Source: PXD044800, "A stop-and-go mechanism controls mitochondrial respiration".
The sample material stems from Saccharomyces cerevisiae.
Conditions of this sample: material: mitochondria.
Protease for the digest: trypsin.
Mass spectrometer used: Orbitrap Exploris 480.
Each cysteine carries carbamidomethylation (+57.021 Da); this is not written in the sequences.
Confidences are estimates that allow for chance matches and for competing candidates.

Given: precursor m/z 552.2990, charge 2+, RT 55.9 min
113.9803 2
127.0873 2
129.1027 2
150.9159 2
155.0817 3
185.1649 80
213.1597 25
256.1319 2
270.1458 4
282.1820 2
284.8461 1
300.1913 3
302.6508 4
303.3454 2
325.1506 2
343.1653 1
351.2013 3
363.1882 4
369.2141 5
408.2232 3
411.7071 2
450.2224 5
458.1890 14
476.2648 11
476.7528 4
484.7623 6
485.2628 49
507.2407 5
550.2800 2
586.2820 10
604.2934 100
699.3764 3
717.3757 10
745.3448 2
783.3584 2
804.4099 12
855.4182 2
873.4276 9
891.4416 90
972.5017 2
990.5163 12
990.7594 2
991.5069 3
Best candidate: IVSSLPGSTDK
Estimated probability: 99%
Modifications: none
Precursor error: -3.2 ppm
Matched intensity: 79%
Cleavages seen: 8 of 10
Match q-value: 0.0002
Protein match: Cytochrome b-c1 complex subunit 1, mitochondrial (COR1, P07256)
Residues: 105-115
Organism: Saccharomyces cerevisiae
Precursor neutral mass: 1102.583 Da
Fragment ions:
113.9803 2 unassigned
127.0873 2 PG-CO internal
129.1027 2 y1-H2O
150.9159 2 unassigned
155.0817 3 PG internal
185.1649 80 a2
213.1597 25 b2
256.1319 2 unassigned
270.1458 4 unassigned
282.1820 2 b3-H2O
284.8461 1 unassigned
300.1913 3 b3
302.6508 4 y6++
303.3454 2 unassigned
325.1506 2 unassigned
343.1653 1 unassigned
351.2013 3 unassigned
363.1882 4 y3
369.2141 5 b4-H2O
408.2232 3 unassigned
411.7071 2 unassigned
450.2224 5 y4
458.1890 14 PGSTD internal
476.2648 11 unassigned
476.7528 4 unassigned
484.7623 6 unassigned
485.2628 49 unassigned
507.2407 5 y5
550.2800 2 unassigned
586.2820 10 y6-H2O
604.2934 100 y6
699.3764 3 unassigned
717.3757 10 y7
745.3448 2 unassigned
783.3584 2 unassigned
804.4099 12 y8
855.4182 2 unassigned
873.4276 9 y9-H2O
891.4416 90 y9
972.5017 2 y10-H2O
990.5163 12 y10
990.7594 2 unassigned
991.5069 3 unassigned